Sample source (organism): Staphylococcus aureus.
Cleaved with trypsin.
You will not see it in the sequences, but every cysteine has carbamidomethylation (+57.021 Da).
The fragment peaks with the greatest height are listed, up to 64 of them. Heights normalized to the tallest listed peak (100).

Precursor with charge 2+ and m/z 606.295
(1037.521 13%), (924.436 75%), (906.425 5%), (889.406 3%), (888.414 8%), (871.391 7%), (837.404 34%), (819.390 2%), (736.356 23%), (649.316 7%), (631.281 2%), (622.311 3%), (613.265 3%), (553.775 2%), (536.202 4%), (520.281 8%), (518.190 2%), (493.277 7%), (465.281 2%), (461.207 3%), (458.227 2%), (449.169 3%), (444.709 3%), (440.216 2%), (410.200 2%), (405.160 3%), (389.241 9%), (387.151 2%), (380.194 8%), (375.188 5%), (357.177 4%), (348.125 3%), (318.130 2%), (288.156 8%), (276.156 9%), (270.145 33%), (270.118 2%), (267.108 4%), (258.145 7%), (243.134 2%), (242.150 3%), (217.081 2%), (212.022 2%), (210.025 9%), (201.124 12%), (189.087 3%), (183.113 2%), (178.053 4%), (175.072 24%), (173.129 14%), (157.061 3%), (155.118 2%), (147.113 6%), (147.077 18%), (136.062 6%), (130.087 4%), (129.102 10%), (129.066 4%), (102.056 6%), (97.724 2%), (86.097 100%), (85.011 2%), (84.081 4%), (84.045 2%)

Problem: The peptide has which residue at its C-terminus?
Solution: The residue is lysine (K).

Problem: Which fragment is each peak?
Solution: 84.045 E-H2O immonium, 84.081 K-NH3 immonium, 86.097 L/I immonium, 102.056 E immonium, 129.102 y1-H2O, 130.087 y1-NH3, 147.077 a2, 147.113 y1, 157.061 b2-H2O, 173.129 SL-CO internal, 175.072 b2, 183.113 SL-H2O internal, 189.087 ST internal, 201.124 SL internal, 217.081 SE internal, 243.134 IE internal, 258.145 y2-H2O, 270.145 b3-H2O, 276.156 y2, 288.156 b3, 318.130 TSE internal, 348.125 SEM internal, 357.177 b4-H2O, 375.188 b4, 389.241 y3, 405.160 STSE internal, 410.200 y7-H2O 2+, 449.169 TSEM internal, 458.227 b5-H2O, 461.207 SEMI internal, 520.281 y4, 553.775 y10-H2O 2+, 736.356 y6, 819.390 y7-H2O, 837.404 y7, 906.425 y8-H2O, 924.436 y8, 1037.521 y9

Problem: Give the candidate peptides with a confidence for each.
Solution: SSLSTSEMIEK (0.99)

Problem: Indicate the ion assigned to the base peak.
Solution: The ion L/I immonium gives the peak at m/z 86.097; it corresponds to the immonium ion of leucine or isoleucine.